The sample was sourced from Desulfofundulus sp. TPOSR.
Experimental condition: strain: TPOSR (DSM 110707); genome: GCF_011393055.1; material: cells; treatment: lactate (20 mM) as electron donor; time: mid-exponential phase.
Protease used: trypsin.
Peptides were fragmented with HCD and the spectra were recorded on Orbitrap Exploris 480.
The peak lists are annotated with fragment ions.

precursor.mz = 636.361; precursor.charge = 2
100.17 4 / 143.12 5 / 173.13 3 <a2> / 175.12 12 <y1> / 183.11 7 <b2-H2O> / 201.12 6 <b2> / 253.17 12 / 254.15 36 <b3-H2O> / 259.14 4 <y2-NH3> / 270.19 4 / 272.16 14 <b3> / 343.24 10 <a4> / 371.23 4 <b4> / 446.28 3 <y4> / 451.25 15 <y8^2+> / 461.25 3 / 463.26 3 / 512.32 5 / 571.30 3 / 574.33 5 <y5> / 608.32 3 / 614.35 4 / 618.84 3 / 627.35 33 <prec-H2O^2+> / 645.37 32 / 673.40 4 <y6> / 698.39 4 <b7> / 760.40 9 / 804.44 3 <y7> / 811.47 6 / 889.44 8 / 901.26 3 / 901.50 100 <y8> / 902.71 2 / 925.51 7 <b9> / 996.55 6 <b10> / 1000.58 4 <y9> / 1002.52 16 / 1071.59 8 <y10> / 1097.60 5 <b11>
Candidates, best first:
1. VTAVPMVQVATR, high, 99%
Modified residues: none | Molecular formula: C55H98N16O16S | Monoisotopic mass: 1270.7067 Da | Bonds covered: 10 of 11 | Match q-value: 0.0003 | Protein match: Carbamoyl phosphate synthase large chain (carB, A0A1M6J1Q2) | Location: 849-860 | Neutral mass: 1270.707 Da | Residues whose order the peaks leave open: V1-T2
Another precursor seems to contribute: LRIEDALNATR, 2+, precursor 636.36. Ions: b2 270.19, y4 461.25, y6 645.37, y7 760.40, b7 811.47, y8 889.44, y9 1002.52